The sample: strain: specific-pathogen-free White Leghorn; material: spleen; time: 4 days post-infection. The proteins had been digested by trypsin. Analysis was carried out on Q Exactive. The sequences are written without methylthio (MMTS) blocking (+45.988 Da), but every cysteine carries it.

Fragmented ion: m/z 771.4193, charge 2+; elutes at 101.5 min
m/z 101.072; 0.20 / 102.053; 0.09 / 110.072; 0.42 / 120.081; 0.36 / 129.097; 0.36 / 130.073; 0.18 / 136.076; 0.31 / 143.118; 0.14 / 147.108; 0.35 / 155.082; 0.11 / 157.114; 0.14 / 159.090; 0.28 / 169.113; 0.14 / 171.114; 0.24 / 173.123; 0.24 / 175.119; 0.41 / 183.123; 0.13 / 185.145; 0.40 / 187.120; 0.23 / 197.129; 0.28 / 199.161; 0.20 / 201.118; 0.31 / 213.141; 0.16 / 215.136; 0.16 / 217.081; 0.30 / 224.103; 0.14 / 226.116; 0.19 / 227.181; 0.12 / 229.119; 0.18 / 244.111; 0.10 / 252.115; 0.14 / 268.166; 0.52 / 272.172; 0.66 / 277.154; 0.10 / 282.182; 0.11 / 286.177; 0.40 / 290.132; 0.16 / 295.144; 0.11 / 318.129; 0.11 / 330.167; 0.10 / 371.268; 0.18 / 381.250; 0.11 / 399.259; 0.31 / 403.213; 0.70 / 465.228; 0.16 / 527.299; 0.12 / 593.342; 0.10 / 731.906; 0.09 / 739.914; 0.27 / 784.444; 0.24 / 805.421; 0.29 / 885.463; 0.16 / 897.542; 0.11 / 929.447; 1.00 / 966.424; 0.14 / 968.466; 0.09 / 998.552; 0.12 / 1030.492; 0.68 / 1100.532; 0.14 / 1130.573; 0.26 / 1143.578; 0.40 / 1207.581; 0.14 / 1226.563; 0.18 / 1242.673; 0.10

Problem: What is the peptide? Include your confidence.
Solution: LTALITPQVSDPMR
Estimated confidence: 99%
Not ruled out: none close

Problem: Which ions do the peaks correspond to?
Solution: 175.119: y1 +R, 403.213: y3 +PM, 929.447: y8, 465.228: y8²⁺, 1030.492: y9 +T, 1143.578: y10 +I, 215.136: b2 +LT, 286.177: b3 +A, 399.259: b4 +L, 197.129: b2-H2O, 268.166: b3-H2O, 381.250: b4-H2O, 101.072: Imm-Q

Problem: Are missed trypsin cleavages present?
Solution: Zero missed sites.

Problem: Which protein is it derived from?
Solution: glycogenin glucosyltransferase (GYG1, A0A8V0X182), residues 101 to 114; the same sequence is also encoded elsewhere (other genes: 1).

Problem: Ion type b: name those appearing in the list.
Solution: b2, b3 and b4.